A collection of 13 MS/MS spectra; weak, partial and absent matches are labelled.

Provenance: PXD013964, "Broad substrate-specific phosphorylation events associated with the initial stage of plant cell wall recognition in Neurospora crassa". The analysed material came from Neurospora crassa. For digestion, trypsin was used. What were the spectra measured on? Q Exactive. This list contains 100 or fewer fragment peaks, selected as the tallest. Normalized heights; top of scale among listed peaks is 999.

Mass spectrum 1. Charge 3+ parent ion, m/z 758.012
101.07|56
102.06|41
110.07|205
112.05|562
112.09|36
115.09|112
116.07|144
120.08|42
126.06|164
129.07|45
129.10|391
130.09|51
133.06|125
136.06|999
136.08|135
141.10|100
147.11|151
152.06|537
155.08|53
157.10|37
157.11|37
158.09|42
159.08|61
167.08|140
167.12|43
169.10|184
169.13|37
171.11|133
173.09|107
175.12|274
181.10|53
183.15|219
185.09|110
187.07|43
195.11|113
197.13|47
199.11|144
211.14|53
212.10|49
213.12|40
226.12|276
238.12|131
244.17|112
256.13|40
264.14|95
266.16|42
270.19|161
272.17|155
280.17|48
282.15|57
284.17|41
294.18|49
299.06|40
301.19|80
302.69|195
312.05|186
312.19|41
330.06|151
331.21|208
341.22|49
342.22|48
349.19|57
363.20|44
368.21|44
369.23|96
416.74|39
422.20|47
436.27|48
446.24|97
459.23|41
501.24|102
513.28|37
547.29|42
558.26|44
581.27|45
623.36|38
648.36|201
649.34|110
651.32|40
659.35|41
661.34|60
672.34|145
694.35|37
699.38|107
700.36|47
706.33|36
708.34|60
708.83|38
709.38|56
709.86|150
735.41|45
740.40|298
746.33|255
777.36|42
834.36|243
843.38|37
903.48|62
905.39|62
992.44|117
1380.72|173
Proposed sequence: RIPS[Phospho]PDPPPATASAGESDDGVR
Posterior probability: 90%
Other possibilities: -
Residues whose order the peaks leave open: R1-I2, P3-D6, P8-A12, G15-D19, G20-V21
Peak annotations:
y(1)	175.12
y(3)	331.21
y(8)	834.36
y(9)	905.39
y(10)	992.44
b(2)	270.19
b(6)	746.33
b(7)	843.38
b(7)²⁺	422.20
y(1)-H2O	157.11
y(1)-NH3	158.09
y(15)-H2O²⁺	706.33
b(4)-H3PO4	436.27
b(6)-H3PO4	648.36
immonium E	102.06
immonium R-NH3	112.09

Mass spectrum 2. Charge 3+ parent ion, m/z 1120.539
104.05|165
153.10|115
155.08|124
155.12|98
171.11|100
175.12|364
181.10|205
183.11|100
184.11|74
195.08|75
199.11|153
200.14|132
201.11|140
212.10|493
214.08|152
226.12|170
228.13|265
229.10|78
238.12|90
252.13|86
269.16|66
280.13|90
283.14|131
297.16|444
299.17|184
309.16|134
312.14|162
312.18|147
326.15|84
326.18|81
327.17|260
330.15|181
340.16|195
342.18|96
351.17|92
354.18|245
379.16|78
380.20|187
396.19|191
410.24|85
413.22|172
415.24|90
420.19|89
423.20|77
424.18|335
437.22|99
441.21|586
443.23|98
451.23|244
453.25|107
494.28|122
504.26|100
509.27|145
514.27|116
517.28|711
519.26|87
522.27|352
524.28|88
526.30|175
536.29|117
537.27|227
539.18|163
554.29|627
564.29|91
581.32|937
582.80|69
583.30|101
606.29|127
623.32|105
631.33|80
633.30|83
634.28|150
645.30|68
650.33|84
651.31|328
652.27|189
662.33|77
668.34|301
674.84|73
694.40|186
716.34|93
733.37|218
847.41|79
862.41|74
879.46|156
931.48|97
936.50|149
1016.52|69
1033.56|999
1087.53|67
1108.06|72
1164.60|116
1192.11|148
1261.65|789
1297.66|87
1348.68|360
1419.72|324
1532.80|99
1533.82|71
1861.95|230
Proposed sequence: SGS[Phospho]LNINPNPAGPGAAPTMIASPMPGGQLPATHR
Posterior probability: 65%
Other possibilities: S[Phospho]GSLNINPNPAGPGAAPTMIASPMPGGQLPATHR [30%]
Same sequence; the site is what is uncertain.
Peak annotations for the leading candidate:
y(1)	175.12
y(2)	312.18
y(3)	413.22
y(5)	581.32
y(6)	694.40
y(9)	936.50
y(10)	1033.56
y(10)²⁺	517.28
y(11)	1164.60
y(11)²⁺	582.80
y(12)	1261.65
y(12)²⁺	631.33
y(13)	1348.68
y(13)²⁺	674.84
y(14)	1419.72
y(15)	1532.80
y(18)	1861.95
y(18)²⁺	931.48
y(23)²⁺	1108.06
y(25)²⁺	1192.11
y(27)²⁺	1297.66
b(5)	539.18
b(6)	652.27
y(5)-NH3	564.29
y(10)-NH3	1016.52
b(3)-H3PO4	214.08
b(4)-H3PO4	327.17
b(5)-H3PO4	441.21
b(6)-H3PO4	554.29
b(7)-H3PO4	668.34
GP internal	155.08
PT-CO internal	171.11
PT-H2O internal	181.10
NP-CO internal	184.11
PT internal	199.11
LN-CO internal	200.14
PM-CO internal	201.11
NP internal	212.10
PAG internal	226.12
LN internal	228.13
PM internal	229.10
NPA internal	283.14
PGAA internal	297.16
GQL internal	299.17
PNP internal	309.16
PTM-H2O internal	312.14
NPN internal	326.15
PTM internal	330.15
NPAG internal	340.16
NIN internal	342.18
PNPA internal	380.20
QLPA internal	410.24
NPNP internal	423.20
PNPAG internal	437.22
PTMI internal	443.23
PAGPGA internal	451.23
PGGQL internal	453.25
PTMIA internal	514.27
immonium M	104.05

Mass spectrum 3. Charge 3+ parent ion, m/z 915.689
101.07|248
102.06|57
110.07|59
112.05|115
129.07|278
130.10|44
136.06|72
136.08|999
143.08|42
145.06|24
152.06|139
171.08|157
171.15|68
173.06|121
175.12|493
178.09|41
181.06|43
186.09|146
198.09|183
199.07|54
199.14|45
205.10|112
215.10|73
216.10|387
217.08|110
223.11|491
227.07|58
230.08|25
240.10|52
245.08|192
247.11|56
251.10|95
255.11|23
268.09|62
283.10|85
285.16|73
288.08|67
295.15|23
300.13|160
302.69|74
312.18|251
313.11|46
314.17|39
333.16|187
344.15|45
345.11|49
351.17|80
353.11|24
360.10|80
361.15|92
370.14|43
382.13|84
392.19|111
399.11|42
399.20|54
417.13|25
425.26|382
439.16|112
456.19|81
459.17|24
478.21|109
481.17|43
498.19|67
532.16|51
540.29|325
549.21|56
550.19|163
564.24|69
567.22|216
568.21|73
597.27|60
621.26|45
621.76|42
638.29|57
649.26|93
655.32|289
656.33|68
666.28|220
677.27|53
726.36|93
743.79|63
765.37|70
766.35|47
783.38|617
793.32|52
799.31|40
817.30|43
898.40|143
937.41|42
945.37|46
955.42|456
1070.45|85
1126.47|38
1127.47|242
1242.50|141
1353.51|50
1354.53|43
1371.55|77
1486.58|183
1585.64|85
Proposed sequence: GASYSS[Phospho]ENGQVVDEDGDGDGADDLHR
Posterior probability: 70%
Other possibilities: GASYS[Phospho]SENGQVVDEDGDGDGADDLHR [25%]
Same sequence; the site is what is uncertain.
Peak annotations for the leading candidate:
y(1)	175.12
y(2)	312.18
y(3)	425.26
y(4)	540.29
y(5)	655.32
y(6)	726.36
y(7)	783.38
y(7)²⁺	392.19
y(8)	898.40
y(9)	955.42
y(9)²⁺	478.21
y(10)	1070.45
y(11)	1127.47
y(11)²⁺	564.24
y(12)	1242.50
y(12)²⁺	621.76
y(13)	1371.55
y(14)	1486.58
y(14)²⁺	743.79
y(15)	1585.64
y(15)²⁺	793.32
b(2)	129.07
b(3)	216.10
y(2)-NH3	295.15
y(5)-NH3	638.29
y(7)-H2O	765.37
y(7)-NH3	766.35
y(9)-H2O	937.41
y(13)-H2O²⁺	677.27
b(3)-H2O	198.09
b(4)-H2O	361.15
a(2)	101.07
DG-CO internal	145.06
VV-CO internal	171.15
DG internal	173.06
GQ internal	186.09
VV internal	199.14
VD internal	215.10
DE-CO internal	217.08
SY-CO internal	223.11
DE-H2O internal	227.07
GDG internal	230.08
DE internal	245.08
SY internal	251.10
GQV internal	285.16
DGD internal	288.08
NGQ internal	300.13
VVD internal	314.17
VDE internal	344.15
DGDG internal	345.11
DED internal	360.10
NGQV internal	399.20
DEDG internal	417.13
VDED internal	459.17
immonium E	102.06
immonium H	110.07
immonium Y	136.08

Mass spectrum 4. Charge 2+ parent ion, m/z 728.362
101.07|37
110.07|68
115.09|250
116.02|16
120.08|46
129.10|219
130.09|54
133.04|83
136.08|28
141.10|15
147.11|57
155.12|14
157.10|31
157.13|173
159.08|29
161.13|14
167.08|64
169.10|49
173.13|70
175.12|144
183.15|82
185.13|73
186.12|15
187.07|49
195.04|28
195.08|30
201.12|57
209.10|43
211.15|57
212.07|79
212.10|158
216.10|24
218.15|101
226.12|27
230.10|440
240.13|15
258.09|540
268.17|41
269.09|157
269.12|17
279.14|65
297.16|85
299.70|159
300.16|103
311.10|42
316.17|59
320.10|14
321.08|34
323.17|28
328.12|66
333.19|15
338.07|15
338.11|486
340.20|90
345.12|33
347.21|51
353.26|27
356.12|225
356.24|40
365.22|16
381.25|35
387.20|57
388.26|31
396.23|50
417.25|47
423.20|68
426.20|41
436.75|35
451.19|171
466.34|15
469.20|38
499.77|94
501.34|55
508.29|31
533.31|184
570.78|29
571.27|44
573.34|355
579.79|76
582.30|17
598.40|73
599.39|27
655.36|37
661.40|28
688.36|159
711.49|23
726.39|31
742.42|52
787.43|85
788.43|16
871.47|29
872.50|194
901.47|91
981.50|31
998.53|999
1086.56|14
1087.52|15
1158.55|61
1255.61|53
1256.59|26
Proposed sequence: LSPC[Carbamidomethyl]PNVDGVLER
Posterior probability: 90%
Other possibilities: -
Residues whose order the peaks leave open: L1-S2, G9-V10, L11-E12
Peak annotations:
y(1)	175.12
y(3)	417.25
y(5)	573.34
y(6)	688.36
y(7)	787.43
y(8)	901.47
y(9)	998.53
y(9)²⁺	499.77
y(10)	1158.55
y(10)²⁺	579.79
y(11)	1255.61
b(2)	201.12
y(9)-NH3	981.50
y(10)-H2O²⁺	570.78
y(10)-NH3²⁺	571.27
a(2)	173.13
SPC[Carbamidomethyl] internal	345.12
PNVD internal	426.20
immonium C(cam)	133.04

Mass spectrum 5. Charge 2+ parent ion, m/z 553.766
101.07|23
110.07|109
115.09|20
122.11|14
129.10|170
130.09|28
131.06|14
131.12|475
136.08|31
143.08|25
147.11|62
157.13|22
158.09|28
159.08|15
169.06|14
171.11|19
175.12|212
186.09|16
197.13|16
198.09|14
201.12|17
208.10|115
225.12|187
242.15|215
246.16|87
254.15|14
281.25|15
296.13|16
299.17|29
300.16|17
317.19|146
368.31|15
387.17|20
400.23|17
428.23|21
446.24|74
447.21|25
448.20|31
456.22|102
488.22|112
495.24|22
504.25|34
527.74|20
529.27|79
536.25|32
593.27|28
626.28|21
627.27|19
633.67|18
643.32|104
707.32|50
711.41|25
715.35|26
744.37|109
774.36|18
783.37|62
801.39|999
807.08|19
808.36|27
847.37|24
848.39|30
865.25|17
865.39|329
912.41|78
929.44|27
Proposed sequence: LQGTNM[Oxidation]EAAR
Posterior probability: 99%
Other possibilities: -
Residues whose order the peaks leave open: L1-Q2
Peak annotations:
y(1)	175.12
y(2)	246.16
y(3)	317.19
y(4)	446.24
y(5)	593.27
y(6)	707.32
y(7)	808.36
y(8)	865.39
b(2)	242.15
b(3)	299.17
y(1)-NH3	158.09
y(4)-H2O	428.23
y(5)-CH4SO	529.27
y(6)-CH4SO	643.32
y(8)-CH4SO	801.39
y(8)-H2O	847.37
y(9)-CH4SO	929.44
y(9)-H2O²⁺	488.22
b(2)-NH3	225.12
immonium Q	101.07

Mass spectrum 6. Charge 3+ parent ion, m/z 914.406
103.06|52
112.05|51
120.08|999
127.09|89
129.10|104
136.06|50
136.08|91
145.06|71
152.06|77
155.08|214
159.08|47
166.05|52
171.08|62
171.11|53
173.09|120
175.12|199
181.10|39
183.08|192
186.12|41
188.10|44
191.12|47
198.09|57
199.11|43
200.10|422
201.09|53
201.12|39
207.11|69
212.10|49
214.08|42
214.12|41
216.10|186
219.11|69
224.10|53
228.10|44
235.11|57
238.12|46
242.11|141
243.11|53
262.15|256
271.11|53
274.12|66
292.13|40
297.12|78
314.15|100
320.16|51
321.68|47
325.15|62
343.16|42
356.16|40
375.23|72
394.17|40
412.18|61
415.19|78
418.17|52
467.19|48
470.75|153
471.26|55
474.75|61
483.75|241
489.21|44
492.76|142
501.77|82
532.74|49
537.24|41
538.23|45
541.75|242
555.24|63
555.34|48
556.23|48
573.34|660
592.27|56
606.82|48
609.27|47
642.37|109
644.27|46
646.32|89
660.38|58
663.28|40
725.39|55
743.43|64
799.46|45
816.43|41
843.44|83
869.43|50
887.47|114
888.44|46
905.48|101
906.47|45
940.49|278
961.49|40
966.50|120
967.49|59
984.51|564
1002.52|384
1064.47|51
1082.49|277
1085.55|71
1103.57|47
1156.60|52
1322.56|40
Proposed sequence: AQNTGTSTGSFGSGSFATPGSTS[Phospho]PTLSR
Posterior probability: 45%
Other possibilities: AQNTGTSTGSFGSGSFATPGS[Phospho]TSPTLSR [25%]; AQNTGTSTGSFGSGSFATPGST[Phospho]SPTLSR [20%]
Same sequence; the site is what is uncertain.
Peak annotations for the leading candidate:
y(1)	175.12
y(2)	262.15
y(3)	375.23
y(5)	573.34
y(10)	1082.49
y(10)²⁺	541.75
y(11)²⁺	592.27
b(2)	200.10
b(3)	314.15
b(4)	415.19
y(6)-H3PO4²⁺	321.68
y(9)-H3PO4	887.47
y(10)-H3PO4	984.51
y(10)-H2O	1064.47
y(10)-H3PO4²⁺	492.76
y(10)-H2O²⁺	532.74
y(11)-H3PO4	1085.55
y(12)-H3PO4	1156.60
b(2)-NH3	183.08
b(3)-NH3	297.12
b(6)-NH3	556.23
b(15)-H2O	1322.56
PG-CO internal	127.09
GS internal	145.06
PG internal	155.08
TG internal	159.08
TP-CO internal	171.11
AT internal	173.09
TP-H2O internal	181.10
NT-CO internal	188.10
FA-CO internal	191.12
NT-H2O internal	198.09
TP internal	199.11
LS internal	201.12
SF-CO internal	207.11
NT internal	216.10
FA internal	219.11
PGS-H2O internal	224.10
SF internal	235.11
PGS internal	242.11
QN internal	243.11
GSF-H2O internal	274.12
GSF internal	292.13
FAT internal	320.16
TPGS internal	343.16
immonium F	120.08

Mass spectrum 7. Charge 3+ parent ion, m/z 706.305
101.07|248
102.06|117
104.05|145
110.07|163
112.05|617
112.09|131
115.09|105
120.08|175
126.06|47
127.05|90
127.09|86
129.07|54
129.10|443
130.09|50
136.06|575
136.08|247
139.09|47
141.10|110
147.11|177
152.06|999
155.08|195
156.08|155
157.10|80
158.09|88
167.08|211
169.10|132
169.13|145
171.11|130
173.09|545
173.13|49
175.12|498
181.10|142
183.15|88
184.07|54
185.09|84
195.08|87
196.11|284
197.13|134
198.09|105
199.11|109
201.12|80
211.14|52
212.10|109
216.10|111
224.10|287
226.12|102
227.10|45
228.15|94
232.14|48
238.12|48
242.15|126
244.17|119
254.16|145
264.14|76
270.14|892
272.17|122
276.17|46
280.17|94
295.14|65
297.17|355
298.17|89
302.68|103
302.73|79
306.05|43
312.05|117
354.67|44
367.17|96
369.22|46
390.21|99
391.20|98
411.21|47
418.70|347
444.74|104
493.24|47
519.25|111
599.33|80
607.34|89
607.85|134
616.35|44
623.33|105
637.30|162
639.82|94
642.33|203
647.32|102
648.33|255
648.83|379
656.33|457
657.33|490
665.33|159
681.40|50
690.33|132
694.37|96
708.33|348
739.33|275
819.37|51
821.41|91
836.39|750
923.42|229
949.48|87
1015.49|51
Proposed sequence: GS[Phospho]PPTASGALQM[Oxidation]SPGYENTR
Posterior probability: 85%
Other possibilities: GSPPTAS[Phospho]GALQM[Oxidation]SPGYENTR [10%]
Same sequence; the site is what is uncertain.
Residues whose order the peaks leave open: G1-M12, G15-Y16
Peak annotations for the leading candidate:
y(1)	175.12
y(2)	276.17
y(3)	390.21
y(4)	519.25
y(6)	739.33
y(7)	836.39
y(7)²⁺	418.70
y(8)	923.42
y(1)-NH3	158.09
y(7)-NH3	819.37
b(2)-H3PO4	127.05
b(3)-H3PO4	224.10
b(6)-H3PO4	493.24
b(9)-H3PO4	708.33
b(10)-H3PO4	821.41
b(11)-H3PO4	949.48
ASG-H2O internal	198.09
ASG internal	216.10
GAL internal	242.15
PTA internal	270.14
immonium Q	101.07
immonium E	102.06
immonium M	104.05
immonium R-NH3	112.09
immonium Y	136.08

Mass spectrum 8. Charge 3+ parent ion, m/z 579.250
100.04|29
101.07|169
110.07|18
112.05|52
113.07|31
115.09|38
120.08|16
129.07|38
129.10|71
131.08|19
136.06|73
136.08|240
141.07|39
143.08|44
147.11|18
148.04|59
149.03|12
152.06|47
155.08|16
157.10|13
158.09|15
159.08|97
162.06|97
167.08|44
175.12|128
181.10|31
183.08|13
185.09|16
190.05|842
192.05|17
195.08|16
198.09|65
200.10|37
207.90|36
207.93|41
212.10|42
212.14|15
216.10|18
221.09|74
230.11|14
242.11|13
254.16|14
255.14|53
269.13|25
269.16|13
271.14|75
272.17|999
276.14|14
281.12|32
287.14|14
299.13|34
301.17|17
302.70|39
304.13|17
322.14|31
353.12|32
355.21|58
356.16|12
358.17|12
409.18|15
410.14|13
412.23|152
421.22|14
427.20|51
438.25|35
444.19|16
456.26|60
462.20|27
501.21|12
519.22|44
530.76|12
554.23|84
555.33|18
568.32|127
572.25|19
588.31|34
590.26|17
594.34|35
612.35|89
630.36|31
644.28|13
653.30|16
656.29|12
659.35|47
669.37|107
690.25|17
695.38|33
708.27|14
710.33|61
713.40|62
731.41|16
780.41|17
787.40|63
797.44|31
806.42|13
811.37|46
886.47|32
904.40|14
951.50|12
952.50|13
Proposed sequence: [Acetyl]-M[Oxidation]YGTGTGAQTGVTT[Phospho]PR
Posterior probability: 98%
Other possibilities: -
Residues whose order the peaks leave open: T4-Q9, T13-T14
Peak annotations:
y(1)	175.12
y(2)	272.17
y(4)	554.23
y(5)	653.30
y(6)	710.33
y(7)	811.37
b(1)	190.05
b(2)	353.12
b(3)	410.14
y(1)-NH3	158.09
y(2)-H2O	254.16
y(2)-NH3	255.14
y(3)-H3PO4	355.21
y(4)-H3PO4	456.26
y(5)-H3PO4	555.33
y(6)-H3PO4	612.35
y(7)-H3PO4	713.40
b(7)-H2O	708.27
a(1)	162.06
GA internal	129.07
GV-CO internal	129.10
GT-CO internal	131.08
GT-H2O internal	141.07
GV internal	157.10
GT internal	159.08
GTG-H2O internal	198.09
AQ internal	200.10
QT-H2O internal	212.10
GTG internal	216.10
YG internal	221.09
QT internal	230.11
QTG internal	287.14
YGT-H2O internal	304.13
YGT internal	322.14
TGAQ internal	358.17
immonium Q	101.07
immonium Y	136.08

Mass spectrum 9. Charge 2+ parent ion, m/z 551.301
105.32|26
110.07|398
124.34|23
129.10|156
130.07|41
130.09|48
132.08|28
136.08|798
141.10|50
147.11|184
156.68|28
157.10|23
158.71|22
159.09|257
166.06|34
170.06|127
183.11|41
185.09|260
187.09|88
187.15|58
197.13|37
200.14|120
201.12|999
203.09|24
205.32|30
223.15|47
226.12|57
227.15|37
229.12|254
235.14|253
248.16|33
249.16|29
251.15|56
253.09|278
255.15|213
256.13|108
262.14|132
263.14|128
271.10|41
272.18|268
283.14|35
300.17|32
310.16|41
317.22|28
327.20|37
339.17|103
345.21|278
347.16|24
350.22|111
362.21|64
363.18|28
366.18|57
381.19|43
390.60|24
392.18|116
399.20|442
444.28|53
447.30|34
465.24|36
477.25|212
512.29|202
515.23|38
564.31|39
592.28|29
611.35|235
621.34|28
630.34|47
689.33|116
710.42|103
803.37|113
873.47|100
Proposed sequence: DLYVVIHDK
Posterior probability: 99%
Other possibilities: -
Residues whose order the peaks leave open: D1-L2
Peak annotations:
y(1)	147.11
y(2)	262.14
y(3)	399.20
y(4)	512.29
y(5)	611.35
y(6)	710.42
y(7)	873.47
b(2)	229.12
b(3)	392.18
y(1)-H2O	129.10
y(1)-NH3	130.09
y(3)-H2O	381.19
a(2)	201.12
IH-CO internal	223.15
YV-CO internal	235.14
IH internal	251.15
HD internal	253.09
YV internal	263.14
VIH internal	350.22
YVV internal	362.21
IHD internal	366.18
VIHD internal	465.24
immonium H	110.07
immonium Y	136.08

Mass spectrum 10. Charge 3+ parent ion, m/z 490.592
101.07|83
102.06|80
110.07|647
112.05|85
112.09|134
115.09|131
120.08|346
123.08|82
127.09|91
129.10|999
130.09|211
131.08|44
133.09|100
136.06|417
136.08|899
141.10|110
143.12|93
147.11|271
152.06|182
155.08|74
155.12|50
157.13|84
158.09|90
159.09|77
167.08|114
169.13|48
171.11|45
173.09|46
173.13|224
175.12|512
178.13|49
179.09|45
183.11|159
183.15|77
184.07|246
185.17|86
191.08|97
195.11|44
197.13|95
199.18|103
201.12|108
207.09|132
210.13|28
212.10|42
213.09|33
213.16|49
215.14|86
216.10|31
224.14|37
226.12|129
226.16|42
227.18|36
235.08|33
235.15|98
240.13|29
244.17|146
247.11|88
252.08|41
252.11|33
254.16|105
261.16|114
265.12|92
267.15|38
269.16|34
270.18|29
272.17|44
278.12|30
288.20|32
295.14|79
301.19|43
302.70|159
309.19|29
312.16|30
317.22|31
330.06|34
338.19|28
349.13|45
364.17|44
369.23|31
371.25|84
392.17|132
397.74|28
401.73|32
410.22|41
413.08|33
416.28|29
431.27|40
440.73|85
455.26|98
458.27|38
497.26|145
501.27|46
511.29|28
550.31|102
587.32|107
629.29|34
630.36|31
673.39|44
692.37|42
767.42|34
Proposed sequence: EYYVGGKLEAVNK
Posterior probability: 90%
Other possibilities: -
Residues whose order the peaks leave open: E1-V4, G5-K7, L8-E9, A10-V11
Peak annotations:
y(1)	147.11
y(2)	261.16
y(2)²⁺	131.08
y(4)	431.27
y(6)	673.39
y(9)²⁺	458.27
y(1)-H2O	129.10
y(1)-NH3	130.09
a(1)	102.06
a(2)	265.12
immonium Y	136.08

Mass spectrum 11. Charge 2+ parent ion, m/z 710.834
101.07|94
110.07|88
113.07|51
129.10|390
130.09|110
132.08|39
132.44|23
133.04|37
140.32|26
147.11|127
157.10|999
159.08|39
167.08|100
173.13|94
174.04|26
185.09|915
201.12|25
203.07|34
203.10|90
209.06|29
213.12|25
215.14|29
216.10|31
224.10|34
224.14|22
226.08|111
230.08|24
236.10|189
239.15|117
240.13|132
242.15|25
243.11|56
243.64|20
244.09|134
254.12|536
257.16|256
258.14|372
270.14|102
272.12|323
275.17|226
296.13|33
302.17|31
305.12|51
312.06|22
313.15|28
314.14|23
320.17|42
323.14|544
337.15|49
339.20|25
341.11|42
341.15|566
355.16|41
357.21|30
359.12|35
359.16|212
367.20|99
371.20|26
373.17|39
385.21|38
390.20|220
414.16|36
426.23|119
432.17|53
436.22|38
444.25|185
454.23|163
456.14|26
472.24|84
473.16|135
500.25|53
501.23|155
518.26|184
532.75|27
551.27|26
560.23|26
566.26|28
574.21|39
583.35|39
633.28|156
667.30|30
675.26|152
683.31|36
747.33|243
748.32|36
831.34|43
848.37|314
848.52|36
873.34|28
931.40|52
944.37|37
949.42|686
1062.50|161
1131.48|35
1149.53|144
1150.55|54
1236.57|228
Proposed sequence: SPSSITTNDQDQK
Posterior probability: 99%
Other possibilities: -
Residues whose order the peaks leave open: S1-P2
Peak annotations:
y(1)	147.11
y(2)	275.17
y(3)	390.20
y(4)	518.26
y(5)	633.28
y(6)	747.33
y(7)	848.37
y(8)	949.42
y(9)	1062.50
y(10)	1149.53
y(11)	1236.57
b(2)	185.09
b(3)	272.12
b(4)	359.16
b(5)	472.24
y(1)-H2O	129.10
y(1)-NH3	130.09
y(2)-H2O	257.16
y(2)-NH3	258.14
y(3)-NH3	373.17
y(4)-H2O	500.25
y(4)-NH3	501.23
y(7)-NH3	831.34
y(8)-H2O	931.40
y(10)-H2O²⁺	566.26
b(2)-H2O	167.08
b(3)-H2O	254.12
b(4)-H2O	341.15
b(5)-H2O	454.23
a(2)	157.10
a(5)	444.25
SI-CO internal	173.13
SI internal	201.12
TT internal	203.10
IT internal	215.14
TN internal	216.10
ND internal	230.08
DQ internal	244.09
SIT internal	302.17
PSSI internal	385.21
TTND internal	432.17
NDQD internal	473.16
immonium Q	101.07

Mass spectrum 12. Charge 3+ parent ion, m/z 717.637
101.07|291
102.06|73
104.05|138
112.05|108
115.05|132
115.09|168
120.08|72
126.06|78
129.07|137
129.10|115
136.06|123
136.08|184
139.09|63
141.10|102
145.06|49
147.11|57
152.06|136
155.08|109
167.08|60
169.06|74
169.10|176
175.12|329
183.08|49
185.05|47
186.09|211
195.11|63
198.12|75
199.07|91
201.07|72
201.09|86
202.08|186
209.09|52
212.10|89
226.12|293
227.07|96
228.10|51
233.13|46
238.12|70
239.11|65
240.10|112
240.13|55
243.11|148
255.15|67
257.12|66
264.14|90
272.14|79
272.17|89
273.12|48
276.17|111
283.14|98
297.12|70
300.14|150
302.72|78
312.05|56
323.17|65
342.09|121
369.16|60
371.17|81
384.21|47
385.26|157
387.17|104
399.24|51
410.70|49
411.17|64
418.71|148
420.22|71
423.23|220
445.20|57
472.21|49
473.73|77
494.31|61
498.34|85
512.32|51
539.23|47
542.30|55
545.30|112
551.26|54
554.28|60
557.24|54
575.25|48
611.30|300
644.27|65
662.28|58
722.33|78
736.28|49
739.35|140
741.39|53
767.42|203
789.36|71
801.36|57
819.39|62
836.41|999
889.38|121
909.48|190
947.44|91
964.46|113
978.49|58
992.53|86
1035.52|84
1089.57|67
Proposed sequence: MS[Phospho]VSSTSGQGGQQPQGMFTR
Posterior probability: 50%
Other possibilities: MSVS[Phospho]STSGQGGQQPQGMFTR [15%]; MSVSSTS[Phospho]GQGGQQPQGMFTR [10%]; MSVSS[Phospho]TSGQGGQQPQGMFTR [10%]
Same sequence; the site is what is uncertain.
Peak annotations for the leading candidate:
y(1)	175.12
y(2)	276.17
y(3)	423.23
y(4)	554.28
y(5)	611.30
y(6)	739.35
y(7)	836.41
y(7)²⁺	418.71
y(8)	964.46
y(6)-NH3	722.33
y(7)-NH3	819.39
y(8)-NH3	947.44
y(8)-H2O²⁺	473.73
b(2)-H3PO4	201.07
b(3)-H3PO4	300.14
b(4)-H3PO4	387.17
b(6)-H3PO4	575.25
b(7)-H3PO4	662.28
GQG internal	243.11
SGQ internal	273.12
PQG internal	283.14
QGGQ internal	371.17
immonium Q	101.07
immonium M	104.05
immonium F	120.08

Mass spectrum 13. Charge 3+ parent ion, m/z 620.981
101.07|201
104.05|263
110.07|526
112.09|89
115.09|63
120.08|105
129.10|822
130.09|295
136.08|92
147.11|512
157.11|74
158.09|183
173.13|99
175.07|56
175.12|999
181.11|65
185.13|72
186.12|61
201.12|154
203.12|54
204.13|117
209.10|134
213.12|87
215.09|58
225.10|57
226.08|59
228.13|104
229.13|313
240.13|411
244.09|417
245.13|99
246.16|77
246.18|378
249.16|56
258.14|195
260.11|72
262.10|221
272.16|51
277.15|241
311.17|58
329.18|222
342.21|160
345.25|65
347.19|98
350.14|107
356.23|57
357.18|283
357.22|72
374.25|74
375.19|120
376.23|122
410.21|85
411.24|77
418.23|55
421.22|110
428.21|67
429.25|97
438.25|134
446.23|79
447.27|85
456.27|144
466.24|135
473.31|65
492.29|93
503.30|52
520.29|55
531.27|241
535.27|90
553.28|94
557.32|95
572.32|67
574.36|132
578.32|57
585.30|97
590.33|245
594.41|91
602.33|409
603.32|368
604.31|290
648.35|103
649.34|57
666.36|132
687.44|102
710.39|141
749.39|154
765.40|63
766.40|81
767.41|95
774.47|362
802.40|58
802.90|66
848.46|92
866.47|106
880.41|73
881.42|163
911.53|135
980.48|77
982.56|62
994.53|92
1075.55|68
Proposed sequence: KEPFFHGQSNSDQLVK
Posterior probability: 85%
Other possibilities: -
Residues whose order the peaks leave open: K1-E2, P3-F5, G7-L14
Peak annotations:
y(1)	147.11
y(2)	246.18
y(10)	1075.55
y(14)²⁺	802.40
y(14)³⁺	535.27
b(2)	258.14
b(5)	649.34
y(1)-H2O	129.10
y(1)-NH3	130.09
b(2)-H2O	240.13
immonium Q	101.07
immonium H	110.07
immonium F	120.08
y(14)²⁺ M+1	802.90